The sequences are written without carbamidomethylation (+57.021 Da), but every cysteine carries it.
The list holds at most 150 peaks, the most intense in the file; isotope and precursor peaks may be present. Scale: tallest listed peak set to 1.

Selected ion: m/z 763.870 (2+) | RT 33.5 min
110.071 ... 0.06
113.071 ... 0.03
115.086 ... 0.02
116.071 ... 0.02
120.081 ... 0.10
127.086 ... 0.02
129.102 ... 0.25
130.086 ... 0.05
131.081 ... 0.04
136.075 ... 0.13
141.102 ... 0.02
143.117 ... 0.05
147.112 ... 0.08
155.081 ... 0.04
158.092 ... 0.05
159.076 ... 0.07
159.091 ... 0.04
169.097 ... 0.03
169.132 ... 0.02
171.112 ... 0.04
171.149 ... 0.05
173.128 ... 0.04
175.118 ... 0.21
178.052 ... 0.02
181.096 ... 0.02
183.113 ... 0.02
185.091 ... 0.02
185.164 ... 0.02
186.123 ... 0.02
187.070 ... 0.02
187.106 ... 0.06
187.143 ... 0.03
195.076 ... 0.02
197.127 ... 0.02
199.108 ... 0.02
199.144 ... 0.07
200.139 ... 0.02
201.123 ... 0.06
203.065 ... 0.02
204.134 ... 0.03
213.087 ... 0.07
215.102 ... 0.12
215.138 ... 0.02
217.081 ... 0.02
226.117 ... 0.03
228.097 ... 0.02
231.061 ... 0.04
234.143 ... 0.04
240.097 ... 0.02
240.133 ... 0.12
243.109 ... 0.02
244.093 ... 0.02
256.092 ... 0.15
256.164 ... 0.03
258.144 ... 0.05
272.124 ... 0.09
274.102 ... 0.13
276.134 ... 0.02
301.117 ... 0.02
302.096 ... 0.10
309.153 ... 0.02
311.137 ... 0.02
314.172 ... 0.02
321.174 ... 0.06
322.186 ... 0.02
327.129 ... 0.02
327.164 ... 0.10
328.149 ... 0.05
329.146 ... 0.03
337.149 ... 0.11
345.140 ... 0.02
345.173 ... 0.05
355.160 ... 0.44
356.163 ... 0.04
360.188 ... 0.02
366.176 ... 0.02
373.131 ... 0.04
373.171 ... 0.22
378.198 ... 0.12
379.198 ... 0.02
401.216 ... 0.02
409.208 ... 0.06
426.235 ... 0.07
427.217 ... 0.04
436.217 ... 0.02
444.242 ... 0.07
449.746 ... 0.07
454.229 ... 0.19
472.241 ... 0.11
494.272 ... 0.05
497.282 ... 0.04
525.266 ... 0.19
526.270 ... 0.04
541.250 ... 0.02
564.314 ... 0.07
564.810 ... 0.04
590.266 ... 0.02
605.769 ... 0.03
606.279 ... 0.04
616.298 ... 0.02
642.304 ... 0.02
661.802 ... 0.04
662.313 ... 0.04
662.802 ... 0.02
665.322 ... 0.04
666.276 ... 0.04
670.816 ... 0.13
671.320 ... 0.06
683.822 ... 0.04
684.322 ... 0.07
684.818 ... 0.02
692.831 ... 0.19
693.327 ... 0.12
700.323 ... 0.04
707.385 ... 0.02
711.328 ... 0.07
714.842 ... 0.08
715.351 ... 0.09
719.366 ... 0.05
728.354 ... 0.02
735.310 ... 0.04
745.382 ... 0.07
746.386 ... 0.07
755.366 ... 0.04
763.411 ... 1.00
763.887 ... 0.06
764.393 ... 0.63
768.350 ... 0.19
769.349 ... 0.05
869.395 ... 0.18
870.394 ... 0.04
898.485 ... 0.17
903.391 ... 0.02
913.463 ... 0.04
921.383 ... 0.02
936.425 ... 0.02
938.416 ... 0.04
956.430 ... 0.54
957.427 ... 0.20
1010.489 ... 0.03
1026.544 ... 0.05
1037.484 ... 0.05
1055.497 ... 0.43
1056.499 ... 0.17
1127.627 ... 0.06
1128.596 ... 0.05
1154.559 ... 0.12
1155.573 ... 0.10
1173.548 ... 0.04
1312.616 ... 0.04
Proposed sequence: VDGTVVSTGGEFGSSK (confidence 99%)
Modifications: none; Theoretical neutral mass: 1525.7260 Da; Taxon: Phaeodactylum tricornutum; Neutral mass: 1525.725 Da; Residues whose order the peaks leave open: V1-D2, G10-E11
Peak annotations: 147.112 is y1+; 234.143 is y2+; 321.174 is y3+; 378.198 is y4+; 525.266 is y5+; 711.328 is y7+; 768.350 is y8+; 869.395 is y9+; 956.430 is y10+; 1055.497 is y11+; 1154.559 is y12+; 1312.616 is y14+; 215.102 is b2+; 272.124 is b3+; 373.171 is b4+; 472.241 is b5+; 129.102 is y1-H2O+; 130.086 is y1-NH3+; 360.188 is y4-H2O+; 938.416 is y10-H2O+; 1037.484 is y11-H2O+; 355.160 is b4-H2O+; 454.229 is b5-H2O+; 187.106 is a2+; 345.173 is a4+; 444.242 is a5+; 131.081 is internal GT-CO; 159.076 is internal GT; 171.149 is internal VV-CO; 173.128 is internal TV-CO; 183.113 is internal TV-H2O; 187.070 is internal GE; 199.144 is internal VV; 201.123 is internal TV; 240.133 is internal GTV-H2O; 244.093 is internal GGE; 256.092 is internal DGT-H2O; 258.144 is internal GTV; 274.102 is internal DGT; 345.140 is internal TGGE; 120.081 is F immonium; 356.163 is b4-H2O+ isotope; 379.198 is y4+ isotope; 526.270 is y5+ isotope; 769.349 is y8+ isotope; 870.394 is y9+ isotope; 957.427 is y10+ isotope; 1056.499 is y11+ isotope

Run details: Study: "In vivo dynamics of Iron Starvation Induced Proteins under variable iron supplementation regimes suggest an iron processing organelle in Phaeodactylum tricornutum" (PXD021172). Source species: Phaeodactylum tricornutum. Experimental condition: material: cells. Protein digestion was performed with trypsin. MS instrument: Q Exactive Plus.